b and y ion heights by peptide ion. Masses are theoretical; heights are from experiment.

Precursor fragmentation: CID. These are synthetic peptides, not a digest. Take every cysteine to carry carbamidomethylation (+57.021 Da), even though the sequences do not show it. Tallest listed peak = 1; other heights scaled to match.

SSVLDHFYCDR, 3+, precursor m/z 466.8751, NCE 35
175.071 0.08 (b_2); 175.119 0.08 (y_1);
225.592 0.01 (y_3++); 274.140 0.02 (b_3);
290.146 0.01 (y_2); 307.124 0.01 (y_4++);
320.158 0.01 (b_6++); 380.658 0.02 (y_5++);
387.224 0.01 (b_4); 393.693 0.01 (b_7++);
449.187 0.05 (y_6++); 450.177 0.03 (y_3);
475.224 0.01 (b_8++); 502.251 0.01 (b_5);
506.701 0.15 (y_7++); 555.240 0.01 (b_9++);
563.243 0.64 (y_8++); 612.753 1.00 (b_10++);
612.777 1.00 (y_9++); 613.240 1.00 (y_4);
639.310 0.01 (b_6); 656.293 0.09 (y_10++);
760.308 0.01 (y_5); 786.378 0.01 (b_7);
897.367 0.01 (y_6); 949.441 0.01 (b_8);
1012.394 0.01 (y_7)

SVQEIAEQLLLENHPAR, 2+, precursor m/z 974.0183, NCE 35
315.166 0.03 (b_3); 343.209 0.45 (y_3);
444.209 0.16 (b_4); 475.264 0.04 (y_8++);
480.268 0.26 (y_4); 557.293 0.11 (b_5);
594.311 0.46 (y_5); 628.330 0.04 (b_6);
660.357 0.01 (y_11++); 695.875 0.11 (y_12++);
723.353 0.89 (y_6); 752.418 0.34 (y_13++);
757.373 0.17 (b_7); 836.437 1.00 (y_7);
851.444 0.06 (b_15++); 885.431 0.48 (b_8);
930.502 0.28 (y_16++); 949.521 0.74 (y_8);
998.515 0.35 (b_9); 1062.605 0.48 (y_9);
1111.599 0.27 (b_10); 1190.664 0.30 (y_10);
1224.683 0.23 (b_11); 1319.707 0.38 (y_11);
1353.726 0.06 (b_12); 1390.744 0.55 (y_12);
1467.769 0.03 (b_13); 1503.828 0.06 (y_13);
1604.828 0.20 (b_14); 1632.870 0.03 (y_14);
1701.881 0.02 (b_15); 1772.918 0.08 (b_16)

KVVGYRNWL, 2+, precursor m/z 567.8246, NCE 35
228.171 0.06 (b_2); 274.166 0.01 (b_5++);
294.666 0.01 (y_4++); 318.181 0.02 (y_2);
327.239 0.08 (b_3); 352.216 0.01 (b_6++);
376.198 0.01 (y_5++); 384.261 0.02 (b_4);
404.709 0.01 (y_6++); 409.238 0.01 (b_7++);
432.224 0.01 (y_3); 454.243 0.04 (y_7++);
502.277 0.26 (b_8++); 503.777 0.01 (y_8++);
547.324 0.03 (b_5); 588.325 0.05 (y_4);
703.425 0.04 (b_6); 751.389 0.08 (y_5);
808.410 0.51 (y_6); 817.468 0.04 (b_7);
907.478 1.00 (y_7); 1003.547 0.01 (b_8);
1006.547 0.46 (y_8)

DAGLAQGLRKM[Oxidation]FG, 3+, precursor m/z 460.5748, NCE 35
187.071 0.11 (b_2); 223.108 0.01 (y_2);
244.093 0.08 (b_3); 327.673 0.01 (y_5++);
357.177 0.14 (b_4); 370.143 0.01 (y_3);
384.215 0.01 (y_6++); 412.726 0.04 (y_7++);
428.214 0.06 (b_5); 476.755 0.07 (y_8++);
498.238 0.01 (y_4); 505.791 0.01 (b_10++);
556.273 0.01 (b_6); 568.816 0.09 (y_10++);
579.308 0.01 (b_11++); 597.327 1.00 (y_11++);
613.294 0.01 (b_7); 632.845 0.01 (y_12++);
652.843 0.01 (b_12++); 654.339 0.01 (y_5);
726.378 0.01 (b_8); 767.423 0.01 (y_6);
824.445 0.01 (y_7); 882.479 0.01 (b_9);
952.503 0.01 (y_8)

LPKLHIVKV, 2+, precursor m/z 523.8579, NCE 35
211.144 0.03 (b_2); 246.181 0.10 (y_2);
295.195 0.01 (b_5++); 298.200 0.01 (y_5++);
339.239 0.04 (b_3); 345.250 0.06 (y_3);
351.737 0.02 (b_6++); 401.271 0.08 (b_7++);
418.789 0.32 (y_7++); 458.334 0.08 (y_4);
465.318 1.00 (b_8++); 467.316 0.53 (y_8++);
589.382 0.05 (b_5); 595.393 0.07 (y_5);
702.466 0.11 (b_6); 708.477 0.09 (y_6);
801.535 0.35 (b_7); 836.572 0.07 (y_7);
929.629 0.03 (b_8); 933.624 0.02 (y_8)

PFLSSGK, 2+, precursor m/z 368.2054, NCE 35
147.113 0.03 (y_1); 204.134 0.02 (y_2);
245.128 0.31 (b_2); 246.145 0.07 (y_5++);
291.166 0.04 (y_3); 319.679 0.01 (y_6++);
358.213 0.21 (b_3); 378.198 0.16 (y_4);
445.245 0.01 (b_4); 491.282 1.00 (y_5);
532.277 0.01 (b_5); 589.298 0.02 (b_6);
638.351 0.41 (y_6)

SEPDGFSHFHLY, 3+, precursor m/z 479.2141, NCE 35
182.081 0.01 (y_1); 217.082 0.10 (b_2);
290.150 0.01 (y_4++); 295.165 0.01 (y_2);
314.135 0.01 (b_3); 358.679 0.01 (y_5++);
402.195 0.01 (y_6++); 429.162 0.01 (b_4);
429.175 0.01 (b_8++); 432.224 0.01 (y_3);
475.730 0.01 (y_7++); 486.183 0.01 (b_5);
502.709 0.01 (b_9++); 504.240 0.01 (y_8++);
561.754 0.01 (y_9++); 571.239 0.01 (b_10++);
579.293 0.01 (y_4); 610.280 1.00 (y_10++);
627.781 0.01 (b_11++); 633.251 0.01 (b_6);
674.801 0.01 (y_11++); 716.352 0.01 (y_5);
720.284 0.01 (b_7); 803.383 0.01 (y_6);
950.452 0.01 (y_7); 1007.473 0.01 (y_8)

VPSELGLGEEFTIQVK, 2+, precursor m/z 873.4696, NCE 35
246.181 0.01 (y_2); 284.160 0.01 (b_3);
374.240 0.06 (y_3); 413.203 0.06 (b_4);
487.324 0.07 (y_4); 497.266 0.01 (y_8++);
526.287 0.11 (b_5); 582.319 0.01 (y_10++);
583.309 0.05 (b_6); 588.372 0.11 (y_5);
610.830 0.01 (y_11++); 667.372 0.02 (y_12++);
696.393 0.17 (b_7); 731.893 0.01 (y_13++);
735.440 0.18 (y_6); 753.414 0.04 (b_8);
775.409 0.01 (y_14++); 823.935 0.48 (y_15++);
864.483 0.44 (y_7); 882.457 0.03 (b_9);
993.525 0.19 (y_8); 1011.499 0.09 (b_10);
1050.547 1.00 (y_9); 1158.568 0.08 (b_11);
1163.631 0.24 (y_10); 1220.652 0.83 (y_11);
1259.615 0.05 (b_12); 1333.736 0.24 (y_12);
1372.699 0.11 (b_13); 1462.779 0.05 (y_13);
1500.758 0.09 (b_14); 1549.811 0.12 (y_14);
1599.826 0.07 (b_15); 1646.864 0.01 (y_15)

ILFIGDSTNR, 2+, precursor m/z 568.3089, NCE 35
175.119 0.01 (y_1); 227.175 0.25 (b_2);
289.162 0.02 (y_2); 296.638 0.01 (y_5++);
374.244 0.35 (b_3); 381.691 0.01 (y_7++);
390.210 0.04 (y_3); 455.225 0.34 (y_8++);
477.242 0.09 (y_4); 487.328 0.22 (b_4);
511.767 0.05 (y_9++); 544.349 0.08 (b_5);
592.269 0.15 (y_5); 649.290 1.00 (y_6);
659.376 0.04 (b_6); 746.408 0.02 (b_7);
762.374 0.44 (y_7); 847.456 0.01 (b_8);
909.442 0.83 (y_8); 961.499 0.01 (b_9);
1022.527 0.02 (y_9)

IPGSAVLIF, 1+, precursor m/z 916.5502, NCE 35
268.166 0.01 (b_3); 279.170 0.01 (y_2);
355.198 0.01 (b_4); 392.254 0.01 (y_3);
426.235 0.04 (b_5); 491.323 0.01 (y_4);
525.303 0.46 (b_6); 562.360 0.01 (y_5);
638.387 0.98 (b_7); 649.392 0.01 (y_6);
706.413 0.04 (y_7); 751.471 1.00 (b_8);
803.466 0.08 (y_8)

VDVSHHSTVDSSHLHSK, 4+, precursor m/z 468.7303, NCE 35
147.113 0.01 (y_1); 162.101 0.01 (y_4+++);
186.106 0.01 (y_3++); 207.787 0.01 (y_5+++);
215.103 0.09 (b_2); 234.145 0.01 (y_2);
236.798 0.01 (y_6+++); 242.648 0.01 (y_4++);
288.472 0.01 (b_8+++); 304.151 0.01 (y_8+++);
311.177 0.02 (y_5++); 314.171 0.01 (b_3);
321.495 0.01 (b_9+++); 337.174 0.01 (y_9+++);
338.164 0.02 (b_6++); 354.693 0.01 (y_6++);
359.837 0.01 (b_10+++); 371.204 0.02 (y_3);
381.680 0.02 (b_7++); 398.209 0.11 (y_7++);
399.867 0.01 (y_11+++); 401.203 0.01 (b_4);
432.204 0.05 (b_8++); 445.553 0.06 (y_12+++);
455.723 0.09 (y_8++); 481.738 0.01 (b_9++);
484.288 0.03 (y_4); 491.239 0.08 (y_13+++);
501.239 0.01 (b_14+++); 505.257 0.04 (y_9++);
520.250 0.24 (y_14+++); 538.262 0.02 (b_5);
539.252 0.06 (b_10++); 553.273 1.00 (y_15+++);
555.781 0.02 (y_10++); 575.936 0.06 (b_16+++);
591.615 0.94 (y_16+++); 599.297 0.05 (y_11++);
621.347 0.01 (y_5); 626.284 0.01 (b_12++);
667.826 0.05 (y_12++); 675.321 0.01 (b_6);
694.813 0.01 (b_13++); 708.379 0.01 (y_6);
736.355 0.01 (y_13++); 751.355 0.01 (b_14++);
762.353 0.01 (b_7); 779.871 0.02 (y_14++);
795.411 0.01 (y_7); 819.885 0.01 (b_15++);
829.406 0.01 (y_15++); 863.401 0.02 (b_8);
910.438 0.03 (y_8); 962.469 0.01 (b_9);
1009.506 0.01 (y_9); 1077.496 0.01 (b_10);
1110.554 0.01 (y_10); 1197.586 0.01 (y_11)

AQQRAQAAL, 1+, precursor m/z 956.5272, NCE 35
274.176 0.01 (y_3); 328.162 0.06 (b_3);
473.272 0.01 (y_5); 484.263 0.66 (b_4);
555.300 0.29 (b_5); 629.373 0.23 (y_6);
683.358 0.24 (b_6); 754.395 0.32 (b_7);
757.432 0.25 (y_7); 825.433 1.00 (b_8);
885.490 0.06 (y_8)